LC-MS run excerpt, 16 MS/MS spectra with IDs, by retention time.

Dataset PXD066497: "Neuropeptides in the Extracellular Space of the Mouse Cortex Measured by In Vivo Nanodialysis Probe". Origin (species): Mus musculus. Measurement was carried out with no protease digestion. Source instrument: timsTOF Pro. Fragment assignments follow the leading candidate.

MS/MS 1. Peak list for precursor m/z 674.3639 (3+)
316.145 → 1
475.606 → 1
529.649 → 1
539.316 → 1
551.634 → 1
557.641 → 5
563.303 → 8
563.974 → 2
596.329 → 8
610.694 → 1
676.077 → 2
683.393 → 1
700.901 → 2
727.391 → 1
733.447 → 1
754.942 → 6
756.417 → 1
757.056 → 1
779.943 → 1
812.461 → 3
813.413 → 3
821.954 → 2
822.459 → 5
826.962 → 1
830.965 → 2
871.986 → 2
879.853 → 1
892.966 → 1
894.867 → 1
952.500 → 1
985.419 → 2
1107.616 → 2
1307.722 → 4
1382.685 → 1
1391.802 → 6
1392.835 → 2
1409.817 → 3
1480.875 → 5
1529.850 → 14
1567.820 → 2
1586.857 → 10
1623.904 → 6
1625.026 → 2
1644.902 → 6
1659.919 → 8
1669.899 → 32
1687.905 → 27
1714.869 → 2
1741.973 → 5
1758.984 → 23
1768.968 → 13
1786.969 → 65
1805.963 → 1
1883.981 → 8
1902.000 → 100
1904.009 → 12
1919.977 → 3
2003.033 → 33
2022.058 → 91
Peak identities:
mz,ion
871.986,y16++
700.901,b12++
1529.850,b13 +E
1586.857,b14 +G
1687.905,b15 +T
1786.969,b16 +V
1902.000,b17 +D
316.145,y3-H2O
756.417,b13-H2O++
1669.899,b15-H2O
1768.968,b16-H2O
1883.981,b17-H2O
1659.919,a15
1758.984,a16
Putative peptide: YDKRGIVRKVNAEGTVDT, probability 90%
Calculated mass: 2020.0702 Da | Precursor error: -0.1 ppm | Intensity explained: 55% | Bonds covered: 7 of 17 | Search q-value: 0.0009 | Order taken from the database: Y1-D2, K3-A12

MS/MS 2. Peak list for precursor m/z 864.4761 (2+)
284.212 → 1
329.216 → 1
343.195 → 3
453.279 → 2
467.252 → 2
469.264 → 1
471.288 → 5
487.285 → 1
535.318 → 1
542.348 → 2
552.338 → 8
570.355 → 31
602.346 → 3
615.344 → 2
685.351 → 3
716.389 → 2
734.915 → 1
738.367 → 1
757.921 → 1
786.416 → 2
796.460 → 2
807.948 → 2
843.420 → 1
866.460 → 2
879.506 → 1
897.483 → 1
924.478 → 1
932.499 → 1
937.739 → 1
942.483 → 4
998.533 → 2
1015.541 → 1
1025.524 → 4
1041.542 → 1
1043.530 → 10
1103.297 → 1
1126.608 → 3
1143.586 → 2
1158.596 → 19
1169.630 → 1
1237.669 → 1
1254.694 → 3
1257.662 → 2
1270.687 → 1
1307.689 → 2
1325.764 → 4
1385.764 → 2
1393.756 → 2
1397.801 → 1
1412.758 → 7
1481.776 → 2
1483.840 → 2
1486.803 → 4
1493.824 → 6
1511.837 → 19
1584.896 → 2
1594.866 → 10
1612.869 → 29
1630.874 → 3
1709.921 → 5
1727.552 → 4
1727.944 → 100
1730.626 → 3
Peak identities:
mz,ion
602.346,y6
932.499,y9 +TTQ
1158.596,y11 +PE
1257.662,y12 +V
1385.764,y13 +K
1486.803,y14 +T
807.948,y15++ +Q
343.195,b3 +LQT
471.288,b4 +K
570.355,b5 +V
796.460,b7 +PE
897.483,b8 +T
998.533,b9 +T
1126.608,b10 +Q
1254.694,b11 +K
1325.764,b12 +A
1412.758,b13 +S
1511.837,b14 +V
1612.869,b15 +T
1043.530,y10-H2O
734.915,y14-H2O++
453.279,b4-H2O
552.338,b5-H2O
879.506,b8-H2O
1237.669,b11-NH3
1493.824,b14-H2O
1594.866,b15-H2O
1483.840,a14
1584.896,a15
1727.944,precursor
329.216,int(TKV)
685.351,int(PETTQK)
Putative peptide: LQTKVPETTQKASVTP, probability 99%
Calculated mass: 1726.9465 Da | Precursor error: -5.1 ppm | Intensity explained: 83% | Bonds covered: 14 of 15 | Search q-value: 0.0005 | Order taken from the database: P6-E7

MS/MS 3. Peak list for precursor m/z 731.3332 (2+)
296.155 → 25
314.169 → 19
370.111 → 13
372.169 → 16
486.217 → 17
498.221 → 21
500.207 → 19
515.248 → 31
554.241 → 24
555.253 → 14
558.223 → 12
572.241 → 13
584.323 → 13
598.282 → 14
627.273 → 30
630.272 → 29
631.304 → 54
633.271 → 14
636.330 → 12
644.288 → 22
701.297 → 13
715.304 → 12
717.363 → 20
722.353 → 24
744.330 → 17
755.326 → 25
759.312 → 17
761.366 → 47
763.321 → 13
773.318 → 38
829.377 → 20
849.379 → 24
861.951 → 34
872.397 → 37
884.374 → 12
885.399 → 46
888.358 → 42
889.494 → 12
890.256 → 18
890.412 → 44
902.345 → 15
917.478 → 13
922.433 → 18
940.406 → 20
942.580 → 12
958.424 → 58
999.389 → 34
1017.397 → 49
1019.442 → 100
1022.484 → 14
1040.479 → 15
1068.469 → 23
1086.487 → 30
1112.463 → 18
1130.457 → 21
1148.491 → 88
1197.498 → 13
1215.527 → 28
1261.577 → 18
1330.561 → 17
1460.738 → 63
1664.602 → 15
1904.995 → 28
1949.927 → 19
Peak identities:
mz,ion
633.271,y5
761.366,y6 +K
890.412,y7 +E
1019.442,y8 +E
1148.491,y9 +E
1261.577,y10 +L
631.304,y10++
314.169,b3 +EAL
701.297,b6 +EEE
958.424,b8 +KE
1086.487,b9 +Q
1215.527,b10 +E
1330.561,b11 +D
486.217,y4-H2O
744.330,y6-NH3
872.397,y7-H2O
296.155,b3-H2O
554.241,b5-H2O
1068.469,b9-H2O
515.248,int(EKEQ)
Putative peptide: EALEEEKEQEDL, probability 99%
Calculated mass: 1460.6518 Da | Precursor error: -0.0 ppm | Intensity explained: 42% | Bonds covered: 10 of 11 | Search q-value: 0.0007 | Order taken from the database: E1-A2

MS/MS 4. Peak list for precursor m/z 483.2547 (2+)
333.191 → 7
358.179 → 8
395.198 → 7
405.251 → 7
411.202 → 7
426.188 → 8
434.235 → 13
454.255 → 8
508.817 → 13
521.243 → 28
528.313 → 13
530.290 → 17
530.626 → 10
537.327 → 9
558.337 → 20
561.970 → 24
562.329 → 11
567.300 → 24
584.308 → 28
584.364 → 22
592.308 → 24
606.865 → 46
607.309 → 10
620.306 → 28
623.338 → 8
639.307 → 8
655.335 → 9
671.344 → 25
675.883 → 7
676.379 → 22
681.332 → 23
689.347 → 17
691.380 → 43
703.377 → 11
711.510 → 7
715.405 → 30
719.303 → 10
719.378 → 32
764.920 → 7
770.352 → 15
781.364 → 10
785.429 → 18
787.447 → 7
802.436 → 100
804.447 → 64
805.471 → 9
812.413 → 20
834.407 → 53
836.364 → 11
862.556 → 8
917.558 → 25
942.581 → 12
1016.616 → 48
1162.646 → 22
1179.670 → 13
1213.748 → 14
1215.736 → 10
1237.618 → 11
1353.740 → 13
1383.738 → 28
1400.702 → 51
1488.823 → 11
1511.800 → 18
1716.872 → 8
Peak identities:
mz,ion
715.405,y6
802.436,y7 +S
521.243,b4
620.306,b5 +V
719.378,b6 +V
834.407,b7 +D
691.380,a6
358.179,int(SNR)
Putative peptide: YSNRVVDL, probability 99%
Calculated mass: 964.4978 Da | Precursor error: -3.0 ppm | Intensity explained: 26% | Bonds covered: 6 of 7 | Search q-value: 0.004 | Order taken from the database: N3-R4

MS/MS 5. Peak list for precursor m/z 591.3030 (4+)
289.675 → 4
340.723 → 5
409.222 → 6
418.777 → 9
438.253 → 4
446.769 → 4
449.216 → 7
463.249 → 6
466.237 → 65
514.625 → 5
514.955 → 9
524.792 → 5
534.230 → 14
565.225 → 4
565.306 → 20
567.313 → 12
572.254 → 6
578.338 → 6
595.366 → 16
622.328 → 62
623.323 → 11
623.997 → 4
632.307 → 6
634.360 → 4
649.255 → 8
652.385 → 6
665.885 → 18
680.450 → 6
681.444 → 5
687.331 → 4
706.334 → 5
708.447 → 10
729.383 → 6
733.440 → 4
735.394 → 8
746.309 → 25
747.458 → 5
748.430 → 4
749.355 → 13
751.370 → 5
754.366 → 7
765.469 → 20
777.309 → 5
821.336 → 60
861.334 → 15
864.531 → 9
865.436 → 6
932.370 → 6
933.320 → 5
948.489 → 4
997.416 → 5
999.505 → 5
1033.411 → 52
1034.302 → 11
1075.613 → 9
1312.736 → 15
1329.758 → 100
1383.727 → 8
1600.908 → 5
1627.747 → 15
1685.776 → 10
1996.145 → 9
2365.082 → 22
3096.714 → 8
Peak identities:
mz,ion
409.222,y3 +AYR
466.237,y4 +G
565.306,y5 +V
622.328,y6 +G
1329.758,y12
514.625,y14+++ +PD
754.366,y20+++
821.336,b7
1033.411,b9 +PD
1627.747,b14
449.216,y4-NH3
1312.736,y12-NH3
534.230,int(DFRD)
595.366,int(PRKVN)
708.447,int(PRKVNL)
514.955,y14+++ iso1
Putative peptide: TADFRDDPDPRKVNLGVGAYR, probability 90%
Calculated mass: 2361.1826 Da | Precursor error: +0.1 ppm | Intensity explained: 55% | Bonds covered: 8 of 20 | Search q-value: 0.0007 | Order taken from the database: A2-D7, P8-D9, P10-N14, A19-R21

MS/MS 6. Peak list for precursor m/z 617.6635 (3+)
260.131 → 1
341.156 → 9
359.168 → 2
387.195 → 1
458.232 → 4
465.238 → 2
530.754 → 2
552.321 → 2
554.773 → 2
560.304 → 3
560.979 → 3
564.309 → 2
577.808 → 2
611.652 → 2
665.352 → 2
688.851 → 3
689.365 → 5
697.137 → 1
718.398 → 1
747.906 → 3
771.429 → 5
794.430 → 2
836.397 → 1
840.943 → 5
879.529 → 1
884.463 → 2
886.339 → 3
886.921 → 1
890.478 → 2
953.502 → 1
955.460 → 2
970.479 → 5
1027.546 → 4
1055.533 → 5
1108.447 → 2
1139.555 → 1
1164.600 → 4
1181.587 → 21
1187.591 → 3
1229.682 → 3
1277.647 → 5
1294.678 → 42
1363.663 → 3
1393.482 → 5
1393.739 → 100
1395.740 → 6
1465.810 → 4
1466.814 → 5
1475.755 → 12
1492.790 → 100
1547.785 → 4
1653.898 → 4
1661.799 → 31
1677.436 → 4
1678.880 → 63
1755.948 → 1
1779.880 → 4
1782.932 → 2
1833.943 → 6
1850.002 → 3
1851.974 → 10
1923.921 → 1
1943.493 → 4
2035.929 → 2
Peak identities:
mz,ion
771.429,y6
1181.587,y10
1294.678,y11 +L
1393.739,y12 +V
1492.790,y13 +V
1678.880,y14 +W
890.478,y15++ +T
359.168,b3 +ATW
458.232,b4 +V
970.479,y8-NH3
1277.647,y11-NH3
688.851,y12-NH3++
1475.755,y13-NH3
341.156,b3-H2O
611.652,precursor-H2O+++
Putative peptide: ATWVVLGHSERRHVFG, probability 90%
Calculated mass: 1849.9700 Da | Precursor error: -0.7 ppm | Intensity explained: 68% | Bonds covered: 7 of 15 | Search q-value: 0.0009 | Order taken from the database: G7-E10, R11-G16

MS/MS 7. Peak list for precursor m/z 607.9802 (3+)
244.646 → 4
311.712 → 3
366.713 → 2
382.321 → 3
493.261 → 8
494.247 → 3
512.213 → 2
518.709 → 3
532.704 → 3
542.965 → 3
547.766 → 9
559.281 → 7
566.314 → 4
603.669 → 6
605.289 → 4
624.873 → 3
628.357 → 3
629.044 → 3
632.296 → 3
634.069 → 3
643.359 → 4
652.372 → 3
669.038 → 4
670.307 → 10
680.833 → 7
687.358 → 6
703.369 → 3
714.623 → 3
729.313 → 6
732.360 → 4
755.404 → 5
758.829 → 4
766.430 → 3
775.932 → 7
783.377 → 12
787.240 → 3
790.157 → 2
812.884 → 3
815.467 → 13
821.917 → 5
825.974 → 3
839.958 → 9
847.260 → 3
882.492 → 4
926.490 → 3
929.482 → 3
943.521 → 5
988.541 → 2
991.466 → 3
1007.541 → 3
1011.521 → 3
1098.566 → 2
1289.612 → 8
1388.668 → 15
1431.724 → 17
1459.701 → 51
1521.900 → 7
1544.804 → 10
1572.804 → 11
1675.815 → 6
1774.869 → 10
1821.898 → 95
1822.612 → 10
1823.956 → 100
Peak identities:
mz,ion
729.313,b6
1289.612,b11
1388.668,b12 +V
1459.701,b13 +A
1572.804,b14 +L
1675.815,b15 +C
1431.724,a13
1544.804,a14
Putative peptide: EREQGEVRFSAVALCK, probability 85%
Calculated mass: 1820.9203 Da | Precursor error: -0.8 ppm | Intensity explained: 22% | Bonds covered: 6 of 15 | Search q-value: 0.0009 | Order taken from the database: E1-E6, V7-A11

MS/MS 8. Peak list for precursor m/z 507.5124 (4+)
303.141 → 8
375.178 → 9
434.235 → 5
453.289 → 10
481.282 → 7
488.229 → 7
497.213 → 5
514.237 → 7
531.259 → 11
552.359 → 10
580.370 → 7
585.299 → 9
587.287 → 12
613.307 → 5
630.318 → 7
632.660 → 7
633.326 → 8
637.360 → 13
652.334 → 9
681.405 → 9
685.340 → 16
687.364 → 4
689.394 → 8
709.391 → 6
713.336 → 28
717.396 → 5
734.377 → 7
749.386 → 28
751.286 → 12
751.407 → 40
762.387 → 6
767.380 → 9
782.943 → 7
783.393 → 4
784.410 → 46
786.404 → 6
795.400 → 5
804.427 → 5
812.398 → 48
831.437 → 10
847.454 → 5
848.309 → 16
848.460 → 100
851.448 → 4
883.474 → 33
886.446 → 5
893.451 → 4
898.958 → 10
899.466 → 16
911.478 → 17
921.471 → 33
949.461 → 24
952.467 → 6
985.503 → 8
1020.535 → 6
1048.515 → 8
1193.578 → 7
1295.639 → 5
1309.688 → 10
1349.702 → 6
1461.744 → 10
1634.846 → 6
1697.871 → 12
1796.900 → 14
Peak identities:
mz,ion
637.360,y5
751.407,y6 +N
848.460,y7 +P
985.503,y8 +H
1309.688,y11 +PQV
782.943,y13++ +VR
847.454,y14++ +E
1796.900,y15 +C
898.958,y15++
632.660,y16+++ +V
734.377,y6-NH3
831.437,y7-NH3
481.282,int(VRPQ)
531.259,int(PNYR)
899.466,y15++ iso1
Putative peptide: MVCEVRPQVHPNYRVTV, probability 99%
Calculated mass: 2026.0241 Da | Precursor error: -1.8 ppm | Intensity explained: 32% | Bonds covered: 9 of 16 | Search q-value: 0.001 | Order taken from the database: V5-R6, P7-V9, Y13-V17

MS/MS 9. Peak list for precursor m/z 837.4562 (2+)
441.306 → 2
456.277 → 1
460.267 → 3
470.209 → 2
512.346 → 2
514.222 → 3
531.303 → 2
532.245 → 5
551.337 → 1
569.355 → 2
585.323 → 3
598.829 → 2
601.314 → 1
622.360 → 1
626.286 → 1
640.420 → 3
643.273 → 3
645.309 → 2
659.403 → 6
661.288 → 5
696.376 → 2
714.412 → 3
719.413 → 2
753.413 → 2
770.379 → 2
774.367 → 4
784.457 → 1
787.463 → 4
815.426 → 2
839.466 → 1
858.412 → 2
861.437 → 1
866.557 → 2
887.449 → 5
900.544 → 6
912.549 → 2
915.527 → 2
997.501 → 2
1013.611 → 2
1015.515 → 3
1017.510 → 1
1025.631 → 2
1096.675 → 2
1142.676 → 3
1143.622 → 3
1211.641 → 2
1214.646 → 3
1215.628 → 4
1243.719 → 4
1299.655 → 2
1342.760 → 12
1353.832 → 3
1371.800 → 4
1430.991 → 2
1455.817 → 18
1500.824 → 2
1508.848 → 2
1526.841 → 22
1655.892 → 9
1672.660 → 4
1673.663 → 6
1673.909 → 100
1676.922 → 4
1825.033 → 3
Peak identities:
mz,ion
659.403,y6
787.463,y7 +Q
900.544,y8 +I
1142.676,y10 +EL
1243.719,y11 +T
622.360,y11++
1371.800,y12 +K
532.245,b4
661.288,b5 +E
774.367,b6 +L
887.449,b7 +I
1015.515,b8 +Q
1143.622,b9 +K
1214.646,b10 +A
1342.760,b11 +K
1455.817,b12 +L
1526.841,b13 +A
1353.832,y12-H2O
643.273,b5-H2O
997.501,b8-H2O
598.829,b10-H2O++
719.413,b12-H2O++
1508.848,b13-H2O
1673.909,precursor
Putative peptide: (+42.01)-MEKTELIQKAKLAE, probability 99%
Calculated mass: 1672.9070 Da | Precursor error: -5.4 ppm | Intensity explained: 70% | Bonds covered: 12 of 13 | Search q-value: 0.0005 | Order taken from the database: M1-E2

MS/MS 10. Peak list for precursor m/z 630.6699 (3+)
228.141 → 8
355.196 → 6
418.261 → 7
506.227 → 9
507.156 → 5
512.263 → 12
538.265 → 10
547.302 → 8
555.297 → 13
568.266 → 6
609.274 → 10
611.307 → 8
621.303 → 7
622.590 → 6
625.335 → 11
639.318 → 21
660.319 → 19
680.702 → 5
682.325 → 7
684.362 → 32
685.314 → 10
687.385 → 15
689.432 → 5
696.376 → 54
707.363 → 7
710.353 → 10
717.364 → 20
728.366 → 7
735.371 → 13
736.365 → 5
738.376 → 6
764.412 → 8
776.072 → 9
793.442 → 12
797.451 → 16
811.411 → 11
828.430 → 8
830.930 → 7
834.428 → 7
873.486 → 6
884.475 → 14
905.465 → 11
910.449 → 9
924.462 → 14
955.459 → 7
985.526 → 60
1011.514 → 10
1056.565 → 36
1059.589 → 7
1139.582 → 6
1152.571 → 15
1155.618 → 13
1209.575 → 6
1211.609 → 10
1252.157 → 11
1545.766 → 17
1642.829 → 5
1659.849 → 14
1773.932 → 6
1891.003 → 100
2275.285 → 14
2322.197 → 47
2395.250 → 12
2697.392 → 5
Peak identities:
mz,ion
418.261,y4
547.302,y5 +E
684.362,y6 +H
797.451,y7 +I
884.475,y8 +S
985.526,y9 +T
1056.565,y10 +A
1155.618,y11 +V
717.364,y13++ +DY
830.930,y15++ +NL
735.371,b6
834.428,b7 +V
905.465,b8 +A
1642.829,b15
538.265,b10-H2O++
728.366,b13-NH3++
707.363,a6
Putative peptide: TKNLDYVATSIHEAVTK, probability 99%
Calculated mass: 1888.9894 Da | Precursor error: -0.8 ppm | Intensity explained: 30% | Bonds covered: 11 of 16 | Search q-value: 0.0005 | Order taken from the database: T1-K2, N3-L4, D5-Y6, A14-V15, T16-K17

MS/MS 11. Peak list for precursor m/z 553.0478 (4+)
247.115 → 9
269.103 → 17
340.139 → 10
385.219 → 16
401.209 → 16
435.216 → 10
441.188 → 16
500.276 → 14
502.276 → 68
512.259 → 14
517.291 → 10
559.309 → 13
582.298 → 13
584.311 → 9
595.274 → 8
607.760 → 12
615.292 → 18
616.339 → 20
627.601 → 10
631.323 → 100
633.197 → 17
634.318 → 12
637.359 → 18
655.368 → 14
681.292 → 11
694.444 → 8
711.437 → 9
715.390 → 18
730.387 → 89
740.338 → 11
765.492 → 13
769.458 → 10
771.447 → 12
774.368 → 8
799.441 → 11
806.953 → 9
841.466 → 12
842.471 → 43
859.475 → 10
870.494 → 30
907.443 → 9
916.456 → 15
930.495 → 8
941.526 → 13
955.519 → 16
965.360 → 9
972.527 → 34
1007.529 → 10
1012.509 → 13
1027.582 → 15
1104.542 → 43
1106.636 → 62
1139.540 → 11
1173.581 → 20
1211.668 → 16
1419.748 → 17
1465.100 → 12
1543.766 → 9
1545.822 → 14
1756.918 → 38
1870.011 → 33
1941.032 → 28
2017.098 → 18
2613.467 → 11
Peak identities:
mz,ion
247.115,y2 +PM
502.276,y4 +VR
631.323,y5 +E
730.387,y6 +V
972.527,y9 +GGK
1756.918,y16
1870.011,y17 +I
1941.032,y18 +A
269.103,b2 +MH
340.139,b3 +A
841.466,y7-NH3
955.519,y9-NH3
435.216,b4-H2O
385.219,int(EVR)
Putative peptide: MHAIFDRPVAVGGKVEVRPM, probability 90%
Calculated mass: 2208.1660 Da | Precursor error: -1.8 ppm | Intensity explained: 39% | Bonds covered: 8 of 19 | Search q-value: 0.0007 | Order taken from the database: M1-H2, F5-V11, G12-K14, V17-R18, P19-M20

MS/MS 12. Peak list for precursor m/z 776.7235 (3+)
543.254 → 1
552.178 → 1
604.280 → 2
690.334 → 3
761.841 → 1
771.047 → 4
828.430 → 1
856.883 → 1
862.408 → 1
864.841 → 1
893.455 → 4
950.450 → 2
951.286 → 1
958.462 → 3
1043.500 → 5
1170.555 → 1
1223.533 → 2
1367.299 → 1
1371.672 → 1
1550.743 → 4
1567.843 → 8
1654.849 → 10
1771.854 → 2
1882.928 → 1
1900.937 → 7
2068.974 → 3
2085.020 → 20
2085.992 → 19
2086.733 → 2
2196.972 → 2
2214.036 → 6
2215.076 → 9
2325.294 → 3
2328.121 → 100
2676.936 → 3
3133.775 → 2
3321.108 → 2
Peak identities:
mz,ion
604.280,y4
958.462,y7 +PKE
1567.843,y13
1654.849,y14 +S
893.455,y15++ +M
2085.992,y17 +WN
1043.500,y17++
2215.076,y18 +E
543.254,b4
1170.555,b10
1882.928,y16-NH3
2068.974,y17-NH3
771.047,precursor-NH3+++
Putative peptide: IEWNMSPVGRVTPKEWRDQ, probability 90%
Calculated mass: 2327.1481 Da | Precursor error: +0.3 ppm | Intensity explained: 29% | Bonds covered: 8 of 18 | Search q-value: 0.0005 | Order taken from the database: W3-N4, P7-R10, V11-T12, P13-E15, W16-Q19

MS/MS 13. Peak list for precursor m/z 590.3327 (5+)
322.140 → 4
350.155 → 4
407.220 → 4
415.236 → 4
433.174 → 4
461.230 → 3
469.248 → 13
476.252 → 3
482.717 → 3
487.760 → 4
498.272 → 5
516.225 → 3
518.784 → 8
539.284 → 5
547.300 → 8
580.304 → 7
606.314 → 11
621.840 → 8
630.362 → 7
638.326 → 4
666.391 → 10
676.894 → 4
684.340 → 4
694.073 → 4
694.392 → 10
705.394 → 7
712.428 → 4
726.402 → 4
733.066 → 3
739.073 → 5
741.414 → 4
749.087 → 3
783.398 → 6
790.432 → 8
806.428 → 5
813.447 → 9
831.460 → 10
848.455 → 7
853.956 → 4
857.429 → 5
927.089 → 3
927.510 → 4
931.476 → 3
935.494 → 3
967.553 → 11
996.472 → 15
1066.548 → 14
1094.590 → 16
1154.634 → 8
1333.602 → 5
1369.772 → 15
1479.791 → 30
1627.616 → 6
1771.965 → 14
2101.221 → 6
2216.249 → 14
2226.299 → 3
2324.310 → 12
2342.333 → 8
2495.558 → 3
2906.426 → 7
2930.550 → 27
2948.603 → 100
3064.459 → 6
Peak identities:
mz,ion
469.248,y3 +FFR
606.314,y4 +H
705.394,y5 +V
806.428,y6 +T
1479.791,y11
927.510,y14++ +FKV
498.272,b8++
1369.772,b11 +VFK
2342.333,b19
694.392,b6-NH3
831.460,b7-NH3
676.894,b11-NH3++
2324.310,b19-H2O
476.252,int(FQTV)
Putative peptide: (+42.01)-ATRRALHFVFKVKNRFQTVHFFR, probability 90%
Calculated mass: 2946.6358 Da | Precursor error: -2.9 ppm | Intensity explained: 24% | Bonds covered: 8 of 22 | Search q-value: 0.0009 | Order taken from the database: A1-F8, F10-K11, K13-Q17, F21-R23

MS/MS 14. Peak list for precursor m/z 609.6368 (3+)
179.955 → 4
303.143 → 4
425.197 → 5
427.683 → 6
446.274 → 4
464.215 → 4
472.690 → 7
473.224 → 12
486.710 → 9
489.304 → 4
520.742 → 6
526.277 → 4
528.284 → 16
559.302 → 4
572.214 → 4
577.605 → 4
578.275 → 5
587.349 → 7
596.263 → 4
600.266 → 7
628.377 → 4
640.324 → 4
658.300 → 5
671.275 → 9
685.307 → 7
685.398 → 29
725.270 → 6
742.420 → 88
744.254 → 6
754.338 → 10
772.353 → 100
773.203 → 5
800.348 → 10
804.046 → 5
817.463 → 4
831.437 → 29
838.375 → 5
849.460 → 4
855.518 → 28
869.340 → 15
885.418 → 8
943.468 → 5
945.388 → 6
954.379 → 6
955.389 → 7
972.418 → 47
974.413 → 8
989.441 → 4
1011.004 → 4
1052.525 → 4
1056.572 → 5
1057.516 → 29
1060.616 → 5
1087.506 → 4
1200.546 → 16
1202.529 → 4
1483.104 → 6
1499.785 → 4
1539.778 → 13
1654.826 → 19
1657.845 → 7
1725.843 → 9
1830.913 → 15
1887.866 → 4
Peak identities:
mz,ion
303.143,y2 +FH
628.377,y5 +VIL
685.398,y6 +G
742.420,y7 +G
528.284,y10++ +PCI
1654.826,y15
772.353,b7
972.418,b9 +PC
486.710,b9++
754.338,b7-H2O
955.389,b9-NH3
Putative peptide: TADDRVNPCIGGVILFH, probability 90%
Calculated mass: 1825.9145 Da | Precursor error: -14.2 ppm | Intensity explained: 46% | Bonds covered: 7 of 16 | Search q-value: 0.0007 | Order taken from the database: T1-A2, D3-N7, P8-C9, V13-L15, F16-H17

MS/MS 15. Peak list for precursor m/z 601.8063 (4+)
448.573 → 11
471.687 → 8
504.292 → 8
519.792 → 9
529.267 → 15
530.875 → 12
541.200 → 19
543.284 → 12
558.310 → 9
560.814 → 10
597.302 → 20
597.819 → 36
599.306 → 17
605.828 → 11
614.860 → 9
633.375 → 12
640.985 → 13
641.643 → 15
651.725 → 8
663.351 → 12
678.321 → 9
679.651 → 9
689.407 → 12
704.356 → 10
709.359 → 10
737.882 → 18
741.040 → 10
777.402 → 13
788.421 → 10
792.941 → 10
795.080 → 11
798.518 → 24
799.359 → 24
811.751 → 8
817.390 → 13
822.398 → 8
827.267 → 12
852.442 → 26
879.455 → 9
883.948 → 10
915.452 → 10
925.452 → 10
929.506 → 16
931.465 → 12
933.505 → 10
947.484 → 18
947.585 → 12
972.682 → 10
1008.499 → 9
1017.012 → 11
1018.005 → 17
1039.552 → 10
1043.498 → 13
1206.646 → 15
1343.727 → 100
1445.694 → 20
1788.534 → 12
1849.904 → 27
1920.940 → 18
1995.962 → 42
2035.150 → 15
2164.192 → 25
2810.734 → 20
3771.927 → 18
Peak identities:
mz,ion
947.585,y8
1206.646,y11 +SGD
1343.727,y12 +H
448.573,y12+++
737.882,y13++ +M
1849.904,y16 +FDL
925.452,y16++
1920.940,y17 +A
640.985,y17+++
817.390,b7
663.351,y12-H2O++
799.359,b7-H2O
1043.498,b9-H2O
1995.962,b18-H2O
597.302,precursor-H2O++++
Putative peptide: QINQAFDLMHSGDSIRTVLKM, probability 90%
Calculated mass: 2403.2039 Da | Precursor error: -3.2 ppm | Intensity explained: 35% | Bonds covered: 7 of 20 | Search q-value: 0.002 | Order taken from the database: Q1-Q4, F6-D7, S11-D13, S14-M21

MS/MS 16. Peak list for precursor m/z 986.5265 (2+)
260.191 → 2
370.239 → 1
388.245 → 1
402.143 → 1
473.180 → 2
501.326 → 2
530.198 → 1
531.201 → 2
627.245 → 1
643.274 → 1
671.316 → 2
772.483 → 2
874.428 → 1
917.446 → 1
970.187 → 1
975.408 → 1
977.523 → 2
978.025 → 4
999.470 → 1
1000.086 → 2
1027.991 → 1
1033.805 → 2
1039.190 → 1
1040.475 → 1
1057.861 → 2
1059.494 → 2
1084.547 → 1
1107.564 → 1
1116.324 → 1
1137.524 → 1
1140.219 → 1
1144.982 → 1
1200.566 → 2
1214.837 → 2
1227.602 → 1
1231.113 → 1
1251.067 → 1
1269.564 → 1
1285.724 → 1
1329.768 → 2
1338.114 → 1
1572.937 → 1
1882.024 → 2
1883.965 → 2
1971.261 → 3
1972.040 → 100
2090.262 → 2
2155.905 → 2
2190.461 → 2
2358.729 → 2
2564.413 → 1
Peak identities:
mz,ion
772.483,y7
1329.768,y12
402.143,b3 +(+42.01)-MNN
473.180,b4 +A
530.198,b5 +G
643.274,b6 +L
1200.566,b11
1269.564,b12-H2O
671.316,b13-NH3++
977.523,precursor-H2O++
978.025,precursor-NH3++
1972.040,precursor
Putative peptide: (+42.01)-MNNAGLNSEKVSALIQKL, probability 90%
Calculated mass: 1971.0459 Da | Precursor error: -3.8 ppm | Intensity explained: 67% | Bonds covered: 5 of 17 | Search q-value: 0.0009 | Order taken from the database: M1-N3, N7-V11, S12-L18